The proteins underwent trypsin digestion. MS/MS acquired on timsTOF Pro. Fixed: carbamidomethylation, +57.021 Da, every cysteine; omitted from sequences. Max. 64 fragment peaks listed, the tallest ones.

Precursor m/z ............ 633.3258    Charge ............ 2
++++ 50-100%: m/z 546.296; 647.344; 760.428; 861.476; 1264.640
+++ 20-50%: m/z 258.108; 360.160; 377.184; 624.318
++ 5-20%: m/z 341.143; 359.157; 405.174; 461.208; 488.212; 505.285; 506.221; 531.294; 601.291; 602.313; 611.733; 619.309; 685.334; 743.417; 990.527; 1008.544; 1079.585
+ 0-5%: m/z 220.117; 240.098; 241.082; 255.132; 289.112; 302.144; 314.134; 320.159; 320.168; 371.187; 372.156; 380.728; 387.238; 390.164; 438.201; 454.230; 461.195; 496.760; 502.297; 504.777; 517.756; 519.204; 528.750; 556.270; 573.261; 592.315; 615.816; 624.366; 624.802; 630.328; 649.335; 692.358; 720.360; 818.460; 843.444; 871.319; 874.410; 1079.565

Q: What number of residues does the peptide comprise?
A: It has 12 residues.

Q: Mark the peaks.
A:
mz,ion
546.296,y5+
647.344,y6+
760.428,y7+
861.476,y8+
1008.544,y9+
504.777,y9++
1079.585,y10+
258.108,b3+
405.174,b4+
506.221,b5+
619.309,b6+
720.360,b7+
630.328,y6-NH3+
990.527,y9-H2O+
531.294,y10-H2O++
240.098,b3-H2O+
488.212,b5-H2O+
601.291,b6-H2O+
692.358,a7+
624.318,precursor-H2O++
320.159,int. AFT

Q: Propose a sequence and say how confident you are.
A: {"GEAFTLTGNSLR": 0.99}

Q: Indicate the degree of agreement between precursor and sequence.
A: The deviation from the calculated m/z of 633.3279 is -3.3 ppm.

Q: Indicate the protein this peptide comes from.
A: CBM6 domain-containing protein (Amuc_1437, B2UKY6), residues 10 to 21.

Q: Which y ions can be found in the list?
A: y5, y6, y7, y8, y9 and y10.

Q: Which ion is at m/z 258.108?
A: It is b3+ at m/z 258.108: the first 3 residues (GEA), charge 1+.